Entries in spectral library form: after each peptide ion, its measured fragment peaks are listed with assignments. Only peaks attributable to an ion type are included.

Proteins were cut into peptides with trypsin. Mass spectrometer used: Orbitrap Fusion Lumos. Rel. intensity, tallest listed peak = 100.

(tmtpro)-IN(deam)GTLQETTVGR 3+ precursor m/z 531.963
-----
215.11: 6.4 = y2-17;
232.14: 19.7 = y2;
242.15: 4.2 = internal LQ;
258.11: 6.0 = internal QE;
305.21: 10.6 = cleaved tag;
331.21: 16.1 = y3;
386.70: 13.8 = y7-18^2+;
390.30: 9.0 = a1;
418.30: 43.3 = b1;
432.26: 32.0 = y4;
515.29: 4.1 = y5-18;
562.35: 3.5 = a3;
590.35: 45.3 = b3;
644.34: 17.2 = y6-18;
662.34: 78.9 = y6;
673.38: 43.5 = b4-18;
691.39: 100.0 = b4;
772.39: 13.4 = y7-18;
773.38: 39.5 = y7-17;
776.49: 10.4 = a5;
786.47: 6.8 = b5-18;
790.40: 53.7 = y7;
804.48: 25.2 = b5;
903.49: 2.5 = y8;
932.53: 4.6 = b6;
1061.58: 2.3 = b7
-----
Estimated confidence: 95%